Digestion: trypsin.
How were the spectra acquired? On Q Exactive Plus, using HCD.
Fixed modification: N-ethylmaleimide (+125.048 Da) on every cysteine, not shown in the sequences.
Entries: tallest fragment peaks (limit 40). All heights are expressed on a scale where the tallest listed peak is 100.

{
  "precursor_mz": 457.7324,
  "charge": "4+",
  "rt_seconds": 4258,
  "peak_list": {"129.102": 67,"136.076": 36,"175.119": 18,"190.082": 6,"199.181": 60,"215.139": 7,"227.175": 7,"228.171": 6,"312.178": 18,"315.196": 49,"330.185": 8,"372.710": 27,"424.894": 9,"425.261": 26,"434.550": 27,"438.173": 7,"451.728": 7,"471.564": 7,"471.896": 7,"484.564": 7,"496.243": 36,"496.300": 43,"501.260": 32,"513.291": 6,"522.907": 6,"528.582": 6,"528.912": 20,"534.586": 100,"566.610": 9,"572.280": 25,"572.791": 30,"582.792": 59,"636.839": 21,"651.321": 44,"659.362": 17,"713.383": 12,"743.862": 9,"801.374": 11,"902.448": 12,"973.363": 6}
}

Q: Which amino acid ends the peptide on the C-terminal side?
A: R = arginine.

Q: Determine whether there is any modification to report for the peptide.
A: Modifications to report: none.

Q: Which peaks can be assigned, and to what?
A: y1 +R (175.119); y5(2+) (315.196); y6(2+) +D (372.710); y9(2+) +AAD (501.260); y10(2+) +Y (582.792); y11(2+) +H (651.321); y11(3+) (434.550); y13(2+) +GQ (743.862); y13(3+) (496.243); y14(2+) +D (801.374); y14(3+) (534.586); y15(3+) +I (572.280); b2 +LI (227.175); y4-NH3 (513.291); a2 (199.181); DGQH internal (438.173); imm(Y) (136.076)

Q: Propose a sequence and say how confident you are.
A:
#1 LIDGQHYAADDVAQRR	99%
Another precursor seems to contribute: VKLENEYALHR [z=3] - b2 (228.171); y2 (312.178); y3 (425.261); y4 (496.300); y5 (659.362); b6 (713.383); y7 (902.448)